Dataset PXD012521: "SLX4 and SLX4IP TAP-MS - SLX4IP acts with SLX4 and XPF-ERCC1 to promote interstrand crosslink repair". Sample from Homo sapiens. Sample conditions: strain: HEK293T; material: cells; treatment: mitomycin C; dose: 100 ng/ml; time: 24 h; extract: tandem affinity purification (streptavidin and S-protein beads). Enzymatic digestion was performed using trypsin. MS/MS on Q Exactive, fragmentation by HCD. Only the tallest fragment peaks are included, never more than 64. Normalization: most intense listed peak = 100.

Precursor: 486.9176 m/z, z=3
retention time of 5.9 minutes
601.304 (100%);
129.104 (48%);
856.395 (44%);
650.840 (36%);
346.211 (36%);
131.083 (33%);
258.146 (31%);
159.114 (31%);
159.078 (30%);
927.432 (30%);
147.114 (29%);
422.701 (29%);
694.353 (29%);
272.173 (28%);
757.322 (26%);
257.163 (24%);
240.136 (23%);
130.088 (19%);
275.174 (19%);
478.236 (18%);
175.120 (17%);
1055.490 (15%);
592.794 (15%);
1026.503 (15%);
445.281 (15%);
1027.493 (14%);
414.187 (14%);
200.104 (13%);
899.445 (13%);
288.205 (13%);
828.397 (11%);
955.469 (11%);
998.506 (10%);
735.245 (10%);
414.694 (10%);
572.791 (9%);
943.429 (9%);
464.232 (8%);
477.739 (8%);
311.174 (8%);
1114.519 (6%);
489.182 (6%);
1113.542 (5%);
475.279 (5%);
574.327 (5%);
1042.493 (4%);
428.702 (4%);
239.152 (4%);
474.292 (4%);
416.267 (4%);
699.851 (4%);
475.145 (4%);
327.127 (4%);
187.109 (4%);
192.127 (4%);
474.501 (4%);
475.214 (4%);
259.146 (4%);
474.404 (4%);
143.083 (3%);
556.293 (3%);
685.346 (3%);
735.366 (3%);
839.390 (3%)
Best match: ASVGNREGNEVAQK [secure]
PTMs: none; Elemental formula: C58H99N21O23; Precursor error: +6.0 ppm; Backbone bonds with an ion: 9 of 13; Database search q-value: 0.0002; Species: Homo sapiens
Fragment matches: y1-H2O = 129.10, y1-NH3 = 130.09, a2 = 131.08, y1 = 147.11, b2 = 159.08, internal SV-CO = 159.11, internal SV = 187.11, internal AQ = 200.10, b3-H2O = 240.14, y2-H2O = 257.16, b3 = 258.15, y2 = 275.17, y3 = 346.21, y4 = 445.28, y10^2 = 572.79, y5 = 574.33, b12^2 = 592.79, y11^2 = 601.30, y12^2 = 650.84, y13-H2O^2 = 685.35, y13^2 = 694.35, b11 = 1113.54